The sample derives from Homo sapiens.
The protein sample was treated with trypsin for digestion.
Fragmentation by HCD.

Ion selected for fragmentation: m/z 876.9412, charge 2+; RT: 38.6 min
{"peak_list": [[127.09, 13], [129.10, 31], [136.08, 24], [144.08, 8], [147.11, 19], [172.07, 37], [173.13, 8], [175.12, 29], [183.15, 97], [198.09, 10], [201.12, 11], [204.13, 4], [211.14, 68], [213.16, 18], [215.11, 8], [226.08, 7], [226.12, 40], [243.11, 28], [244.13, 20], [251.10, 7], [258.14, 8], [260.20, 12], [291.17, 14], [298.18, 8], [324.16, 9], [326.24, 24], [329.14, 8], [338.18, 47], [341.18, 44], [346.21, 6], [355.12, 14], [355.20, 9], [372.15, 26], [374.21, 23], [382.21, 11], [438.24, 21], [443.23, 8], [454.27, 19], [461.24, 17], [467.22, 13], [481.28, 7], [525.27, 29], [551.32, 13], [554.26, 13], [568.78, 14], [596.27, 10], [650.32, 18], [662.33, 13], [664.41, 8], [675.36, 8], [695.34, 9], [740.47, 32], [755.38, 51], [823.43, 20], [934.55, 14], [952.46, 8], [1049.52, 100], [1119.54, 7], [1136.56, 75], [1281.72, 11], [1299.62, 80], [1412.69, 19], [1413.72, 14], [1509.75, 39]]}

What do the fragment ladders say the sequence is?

Taking the precursor at m/z 876.9412 with its charge of 2+, we get a neutral mass of 1751.868 Da.

y ions in order from the C-terminus, measured from water plus a proton (19.018):
y1 175.12: +156.10 = R
y2 338.18: +163.06 = Y
y3 467.22: +129.04 = E
y4 596.27: +129.05 = E
y5 695.34: +99.07 = V
y6 823.43: +128.09 = K
y7 952.46: +129.03 = E
y8 1049.52: +97.06 = P
y9 1136.56: +87.04 = S
y10 1299.62: +163.06 = Y
y11 1412.69: +113.07 = L/I
y12 1509.75: +97.06 = P
Mass difference, last y ion to MH+: 243.13 = a gap that fits D + K, or R + S (order open)

b ions, from the N-terminus, starting at a proton (1.007):
b2 244.13: +243.12 = a gap that fits D + K, or R + S (order open)
b3 341.18: +97.05 = P
b4 454.27: +113.09 = L/I

These steps get as far as [243.12]PLYSPEKVEEYR, leaving the gaps open. Each L may be isoleucine.

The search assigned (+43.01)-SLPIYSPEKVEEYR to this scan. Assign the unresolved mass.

The gap of 243.12 is (+43.01)-SL, calculated 243.122.
Peptide mass: 1751.873 Da (calculated).

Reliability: 0.99
Labelled peaks: immonium Y 136.08, y1 175.12, LP-28 internal 183.15, LP internal 211.14, b2-18 226.12, b2 244.13, YS internal 251.10, EK internal 258.14, y2 338.18, b3 341.18, PEK internal 355.20, PIY internal 374.21, b4 454.27, PIYS internal 461.24, y3 467.22, y8^2 525.27, y9^2 568.78, y4 596.27, y10^2 650.32, y5 695.34, y12^2 755.38, y6 823.43, y7 952.46, y8 1049.52, y9 1136.56, y10 1299.62, y11 1412.69, y12 1509.75